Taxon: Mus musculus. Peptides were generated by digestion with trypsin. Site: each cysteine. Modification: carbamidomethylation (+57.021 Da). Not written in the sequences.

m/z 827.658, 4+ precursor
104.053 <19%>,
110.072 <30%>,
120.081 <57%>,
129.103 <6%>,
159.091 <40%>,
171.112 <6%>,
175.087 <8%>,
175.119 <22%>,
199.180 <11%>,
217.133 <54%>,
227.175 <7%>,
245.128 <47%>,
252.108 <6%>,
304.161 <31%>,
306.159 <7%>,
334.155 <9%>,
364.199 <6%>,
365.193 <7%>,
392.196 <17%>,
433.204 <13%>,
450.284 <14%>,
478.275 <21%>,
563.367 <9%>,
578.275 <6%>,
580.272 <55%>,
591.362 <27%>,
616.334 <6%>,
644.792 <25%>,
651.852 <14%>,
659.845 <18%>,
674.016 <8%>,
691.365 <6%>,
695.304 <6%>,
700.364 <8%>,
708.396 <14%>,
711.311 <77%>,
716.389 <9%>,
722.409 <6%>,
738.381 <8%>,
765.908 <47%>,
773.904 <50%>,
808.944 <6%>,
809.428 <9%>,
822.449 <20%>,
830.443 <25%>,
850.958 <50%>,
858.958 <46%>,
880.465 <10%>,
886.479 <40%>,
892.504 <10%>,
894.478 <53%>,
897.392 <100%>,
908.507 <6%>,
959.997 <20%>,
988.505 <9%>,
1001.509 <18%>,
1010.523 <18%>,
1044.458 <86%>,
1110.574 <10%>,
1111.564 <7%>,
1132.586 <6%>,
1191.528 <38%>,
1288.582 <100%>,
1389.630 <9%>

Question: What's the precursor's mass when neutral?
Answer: 3306.603 Da, found by subtracting 1.00728 from the m/z and multiplying the difference by 4.

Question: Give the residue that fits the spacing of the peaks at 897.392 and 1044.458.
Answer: They sit 147.066 apart, and that matches phenylalanine (F) (residue mass 147.068).

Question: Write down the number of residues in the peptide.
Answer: A total of 28 residues.

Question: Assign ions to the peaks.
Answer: 175.119 (y1+), 304.161 (y2+), 433.204 (y3+), 580.272 (y4+), 711.311 (y5+), 897.392 (y6+), 1044.458 (y7+), 1191.528 (y8+), 1288.582 (y9+), 644.792 (y9++), 1389.630 (y10+), 227.175 (b2+), 478.275 (b4+), 591.362 (b5+), 892.504 (b8+), 616.334 (b11++), 651.852 (b12++), 708.396 (b13++), 765.908 (b14++), 822.449 (b15++), 850.958 (b16++), 886.479 (b17++), 959.997 (b18++), 1010.523 (b19++), 674.016 (b19+++), 1132.586 (b21++), 1001.509 (b19-H2O++), 199.180 (a2+), 450.284 (a4+), 563.367 (a5+), 171.112 (int AV), 217.133 (int PF-CO), 245.128 (int PF), 252.108 (int NH), 306.159 (int FW-CO), 334.155 (int FW), 365.193 (int LNH), 392.196 (int PFF), 578.275 (int PFFW), 104.053 (imm. M), 110.072 (imm. H), 120.081 (imm. F), 159.091 (imm. W)

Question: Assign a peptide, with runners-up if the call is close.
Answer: ILNHIMAVTTHALDIGAM[+15.9949]TPFFWMFEER - probable, 95%

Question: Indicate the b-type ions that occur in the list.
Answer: b2, b4, b5, b8, b11, b12, b13, b14, b15, b16, b17, b18, b19 and b21.

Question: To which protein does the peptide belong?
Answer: NADH dehydrogenase [ubiquinone] iron-sulfur protein 2, mitochondrial (Ndufs2, Q91WD5), residues 180 to 207.

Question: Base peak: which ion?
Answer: The ion observed at m/z 1288.582 is y9+. It represents the last 9 residues (PFFWMFEER), charge 1+.